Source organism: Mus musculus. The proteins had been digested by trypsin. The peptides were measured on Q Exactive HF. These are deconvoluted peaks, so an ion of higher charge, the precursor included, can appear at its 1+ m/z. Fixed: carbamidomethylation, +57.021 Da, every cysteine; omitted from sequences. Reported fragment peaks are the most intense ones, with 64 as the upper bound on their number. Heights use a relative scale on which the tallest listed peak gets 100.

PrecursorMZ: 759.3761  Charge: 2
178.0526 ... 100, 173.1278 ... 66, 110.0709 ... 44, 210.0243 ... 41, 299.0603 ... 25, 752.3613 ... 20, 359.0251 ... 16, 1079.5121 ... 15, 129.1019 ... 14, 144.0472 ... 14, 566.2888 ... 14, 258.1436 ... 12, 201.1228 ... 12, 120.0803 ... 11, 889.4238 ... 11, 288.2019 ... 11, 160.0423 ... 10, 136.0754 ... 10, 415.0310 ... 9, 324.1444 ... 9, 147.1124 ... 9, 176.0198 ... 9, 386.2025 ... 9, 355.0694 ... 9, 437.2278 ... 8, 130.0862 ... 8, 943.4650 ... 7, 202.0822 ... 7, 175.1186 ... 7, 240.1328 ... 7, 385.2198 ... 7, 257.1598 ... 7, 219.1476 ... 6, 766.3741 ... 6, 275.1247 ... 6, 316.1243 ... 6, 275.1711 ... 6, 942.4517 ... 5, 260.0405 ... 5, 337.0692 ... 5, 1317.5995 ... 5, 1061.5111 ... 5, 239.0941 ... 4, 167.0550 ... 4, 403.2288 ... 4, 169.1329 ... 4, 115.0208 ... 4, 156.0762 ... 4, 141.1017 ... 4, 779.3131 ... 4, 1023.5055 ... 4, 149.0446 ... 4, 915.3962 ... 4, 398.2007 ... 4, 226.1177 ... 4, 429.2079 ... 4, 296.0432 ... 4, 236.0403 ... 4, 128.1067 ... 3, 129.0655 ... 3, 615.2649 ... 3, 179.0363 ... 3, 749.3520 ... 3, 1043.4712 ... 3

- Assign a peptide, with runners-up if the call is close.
  SISNNLHWYQQK
Probability: 0.99
Runners-up: none

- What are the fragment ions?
  173.1278 → a2
110.0709 → imm. H
752.3613 → y5
129.1019 → y1-18
566.2888 → y4
258.1436 → y2-17
201.1228 → b2
889.4238 → y6
136.0754 → imm. Y
147.1124 → y1
386.2025 → y3-17
437.2278 → internal LHW
130.0862 → y1-17
385.2198 → y3-18
257.1598 → y2-18
766.3741 → b7
316.1243 → internal SNN
275.1711 → y2
403.2288 → y3
429.2079 → internal ISNN
615.2649 → internal HWYQ
749.3520 → b7-17

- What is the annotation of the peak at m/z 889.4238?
  That peak, m/z 889.4238, is y6: the last 6 residues (HWYQQK), charge 1+.

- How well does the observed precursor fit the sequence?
  Error -3.0 ppm vs. calculated m/z 759.3784.

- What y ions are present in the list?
  y1, y2, y3, y4, y5 and y6.